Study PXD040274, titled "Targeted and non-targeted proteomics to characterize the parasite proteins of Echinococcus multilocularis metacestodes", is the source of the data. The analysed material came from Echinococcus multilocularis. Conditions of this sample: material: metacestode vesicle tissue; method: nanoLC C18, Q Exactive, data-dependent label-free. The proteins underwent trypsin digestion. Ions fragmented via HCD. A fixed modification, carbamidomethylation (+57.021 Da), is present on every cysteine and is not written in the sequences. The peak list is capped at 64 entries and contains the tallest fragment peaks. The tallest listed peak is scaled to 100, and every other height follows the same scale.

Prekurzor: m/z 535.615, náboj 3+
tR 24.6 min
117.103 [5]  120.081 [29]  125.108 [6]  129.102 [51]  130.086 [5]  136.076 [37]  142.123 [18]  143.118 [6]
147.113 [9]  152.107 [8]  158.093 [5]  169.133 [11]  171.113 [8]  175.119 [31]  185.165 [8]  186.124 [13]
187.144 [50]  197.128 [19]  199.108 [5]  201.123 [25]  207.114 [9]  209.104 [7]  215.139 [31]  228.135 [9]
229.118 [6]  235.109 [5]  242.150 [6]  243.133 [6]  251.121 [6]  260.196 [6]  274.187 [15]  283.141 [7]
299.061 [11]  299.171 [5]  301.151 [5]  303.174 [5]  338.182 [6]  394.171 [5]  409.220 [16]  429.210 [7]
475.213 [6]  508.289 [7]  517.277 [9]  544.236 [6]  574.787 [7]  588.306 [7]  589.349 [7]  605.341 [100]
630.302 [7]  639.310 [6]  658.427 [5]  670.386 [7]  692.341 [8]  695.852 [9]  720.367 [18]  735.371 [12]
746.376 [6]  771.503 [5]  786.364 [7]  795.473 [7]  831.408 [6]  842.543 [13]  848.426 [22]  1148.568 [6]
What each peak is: Imm-Y (136.076), internal VA-CO (143.118), y1-NH3 (158.093), internal VA (171.113), y1 (175.119), internal GK (186.124), a2 (187.144), b2-H2O (197.128), internal AY-CO (207.114), b2 (215.139), internal AY (235.109), internal LE (243.133), internal DGK (301.151), y5++ (303.174), y2 (338.182), y3 (409.220), internal DGKQ (429.210), y4 (508.289), y9++ (517.277), y10++ (574.787), y5 (605.341), y11-H2O++ (630.302), y11++ (639.310), y12++ (695.852), y6 (720.367), y13++ (746.376), y7 (848.426), y10 (1148.568)
Leading candidate: LTLEDGKQDPVAYR
Estimated confidence: 99%
Elemental formula: C70H113N19O24
Calculated monoisotopic mass: 1603.8206 Da
Intensity explained: 56%
Bond coverage: 12 of 13
Taxon: Echinococcus multilocularis
Neutral mass: 1603.823 Da
Likely also present: VQAIIELKR (2+, m/z 535.34): b2 (228.135), b3 (299.171), y5 (658.427), y6 (771.503), y7 (842.543)